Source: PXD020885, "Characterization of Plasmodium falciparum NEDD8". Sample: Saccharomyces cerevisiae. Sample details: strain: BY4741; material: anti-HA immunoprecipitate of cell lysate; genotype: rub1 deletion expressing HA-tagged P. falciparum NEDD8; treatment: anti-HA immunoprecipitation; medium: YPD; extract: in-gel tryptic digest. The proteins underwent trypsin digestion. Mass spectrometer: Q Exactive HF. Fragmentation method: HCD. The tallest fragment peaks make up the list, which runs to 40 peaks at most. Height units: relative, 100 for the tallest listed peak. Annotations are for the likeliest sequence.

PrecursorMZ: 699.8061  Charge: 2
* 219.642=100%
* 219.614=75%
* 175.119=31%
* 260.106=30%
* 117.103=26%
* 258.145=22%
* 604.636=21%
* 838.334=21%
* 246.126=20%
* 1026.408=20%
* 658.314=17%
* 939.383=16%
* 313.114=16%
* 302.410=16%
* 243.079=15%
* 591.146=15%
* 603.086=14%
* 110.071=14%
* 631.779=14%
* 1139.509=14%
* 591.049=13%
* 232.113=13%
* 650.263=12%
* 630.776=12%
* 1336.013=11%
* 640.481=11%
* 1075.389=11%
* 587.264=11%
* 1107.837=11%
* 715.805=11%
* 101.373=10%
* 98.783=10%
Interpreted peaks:
175.12: y(1) +R
838.33: y(6)
939.38: y(7) +T
1026.41: y(8) +S
1139.51: y(9) +I
650.26: y(10)^2+ +C(cam)
260.11: b(2) +VC(cam)
232.11: a(2)
110.07: H immonium
Top hit: VC(cam)ISTHC(cam)HNDR
Probability correct: 99%
Alternative assignments: none in contention
Modifications: carbamidomethylation on C2 and carbamidomethylation on C7
Molecular formula: C54H87N21O19S2
Monoisotopic mass: 1397.5929 Da
Mass error: +3.4 ppm
Intensity explained: 26%
Measured neutral mass: 1397.598 Da
Order not fixed by the main ion series: H6-D10